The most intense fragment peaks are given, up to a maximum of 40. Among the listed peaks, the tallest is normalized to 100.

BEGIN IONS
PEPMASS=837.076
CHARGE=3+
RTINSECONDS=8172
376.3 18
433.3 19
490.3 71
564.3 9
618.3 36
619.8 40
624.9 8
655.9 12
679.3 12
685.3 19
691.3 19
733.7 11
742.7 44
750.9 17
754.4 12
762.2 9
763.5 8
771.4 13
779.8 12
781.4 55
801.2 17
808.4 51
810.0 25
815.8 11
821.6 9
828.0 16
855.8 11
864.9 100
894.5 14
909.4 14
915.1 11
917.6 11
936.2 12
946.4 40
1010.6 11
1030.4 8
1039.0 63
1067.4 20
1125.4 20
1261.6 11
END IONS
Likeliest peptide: [TMT6plex]-SGTTWM[Oxidation]SEIMDMIYQGGK[TMT6plex]
Assignment confidence: very high, 98%
Other possibilities: none found
Matched intensity: 72%
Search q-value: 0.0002
Source protein: Sulfotransferase (Sult1a1, E9QNL5)
Protein positions: 52-69
Identified fragments: y(1) = 376.3, y(2) = 433.3, y(3) = 490.3, y(4) = 618.3, y(5) = 781.4, y(6) = 894.5, y(12)^2 = 801.2, b(6) = 909.4, b(8) = 1125.4, b(9)^2 = 619.8, b(10)^2 = 685.3, b(11)^2 = 742.7, b(12)^2 = 808.4, b(13)^2 = 864.9, b(14)^2 = 946.4, b(15)^2 = 1010.6, b(16)^2 = 1039.0, b(17)^2 = 1067.4, b(13)-18^2 = 855.8

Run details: Organism of origin: Mus musculus. The sample: material: liver; strain: Collaborative Cross inbred strains (mixed); mixed: 10 Collaborative Cross mice of both sexes plus pooled reference channel. The digestion used trypsin. The spectra come from Orbitrap Fusion Lumos, and fragmentation was by CID. Fragments were measured at unit resolution, so match them within 0.5 m/z.